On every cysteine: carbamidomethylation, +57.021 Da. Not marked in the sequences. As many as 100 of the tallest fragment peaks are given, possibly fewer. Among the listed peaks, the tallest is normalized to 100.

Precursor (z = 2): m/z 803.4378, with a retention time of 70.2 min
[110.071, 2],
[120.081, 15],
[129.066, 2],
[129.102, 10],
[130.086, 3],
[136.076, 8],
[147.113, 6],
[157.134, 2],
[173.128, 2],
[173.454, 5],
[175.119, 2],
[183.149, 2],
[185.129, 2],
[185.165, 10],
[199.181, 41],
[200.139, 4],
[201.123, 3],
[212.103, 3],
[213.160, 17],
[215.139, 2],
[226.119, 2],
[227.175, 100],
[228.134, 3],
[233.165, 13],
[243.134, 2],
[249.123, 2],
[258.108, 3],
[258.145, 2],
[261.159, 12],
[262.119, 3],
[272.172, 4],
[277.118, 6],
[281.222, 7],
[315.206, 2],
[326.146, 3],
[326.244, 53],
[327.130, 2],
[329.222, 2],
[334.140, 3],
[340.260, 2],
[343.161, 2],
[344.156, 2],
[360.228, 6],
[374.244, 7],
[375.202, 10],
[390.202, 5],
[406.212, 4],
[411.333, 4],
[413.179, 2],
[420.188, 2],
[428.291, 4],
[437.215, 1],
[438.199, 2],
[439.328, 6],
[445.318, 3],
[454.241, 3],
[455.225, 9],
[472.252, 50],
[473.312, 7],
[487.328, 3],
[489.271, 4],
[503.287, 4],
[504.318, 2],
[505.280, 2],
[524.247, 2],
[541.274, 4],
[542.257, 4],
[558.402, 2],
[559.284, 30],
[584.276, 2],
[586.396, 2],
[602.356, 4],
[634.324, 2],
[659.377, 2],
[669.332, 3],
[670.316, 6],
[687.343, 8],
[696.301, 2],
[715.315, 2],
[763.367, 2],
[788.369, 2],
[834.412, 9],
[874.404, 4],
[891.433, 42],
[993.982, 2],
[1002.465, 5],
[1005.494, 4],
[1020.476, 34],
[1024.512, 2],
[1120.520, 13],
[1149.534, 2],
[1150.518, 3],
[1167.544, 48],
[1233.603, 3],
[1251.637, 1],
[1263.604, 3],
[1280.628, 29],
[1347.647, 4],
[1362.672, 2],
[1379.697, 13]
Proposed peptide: ILVLFEGFQSPNNK - 0.99
PTMs: none
Chemical formula: C75H116N18O21
Calculated mass: 1604.8562 Da
Observed mass: 1604.861 Da
Assignments:
* 120.081 = imm(F)
* 129.102 = y1-18
* 130.086 = y1-17
* 147.113 = y1
* 185.165 = LV-28 internal
* 199.181 = a2
* 212.103 = PN internal
* 213.160 = LV internal
* 227.175 = b2
* 249.123 = FE-28 internal
* 261.159 = y2
* 277.118 = FE internal
* 326.146 = PNN internal
* 326.244 = b3
* 334.140 = FEG internal
* 360.228 = VLF internal
* 375.202 = y3
* 390.202 = LFE internal
* 411.333 = a4
* 413.179 = SPNN internal
* 420.188 = GFQS internal
* 437.215 = y8-18^2
* 439.328 = b4
* 454.241 = y4-18
* 455.225 = y4-17
* 472.252 = y4
* 473.312 = LVLF internal
* 489.271 = VLFE internal
* 541.274 = y5-18
* 542.257 = y5-17
* 558.402 = a5
* 559.284 = y5
* 584.276 = y10^2
* 586.396 = b5
* 669.332 = y6-18
* 670.316 = y6-17
* 687.343 = y6
* 834.412 = y7
* 874.404 = y8-17
* 891.433 = y8
* 1002.465 = y9-18
* 1020.476 = y9
* 1149.534 = y10-18
* 1150.518 = y10-17
* 1167.544 = y10
* 1263.604 = y11-17
* 1280.628 = y11
* 1362.672 = y12-17
* 1379.697 = y12
Likely co-fragmented peptide: LFNIDIEEEVMQK (2+, m/z 804.40): y3 406.212, y4 505.280, y5 634.324, y6 763.367, y8 1005.494, y9 1120.520, y10 1233.603, y11 1347.647

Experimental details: Organisms in this study: Sulfurospirillum multivorans and Sulfurospirillum cavolei NBRC 109482. Recorded for this sample: material: cells; extract: crude extract, short SDS gel cleanup. Digested with trypsin. Spectra from Orbitrap Fusion, fragmentation method HCD.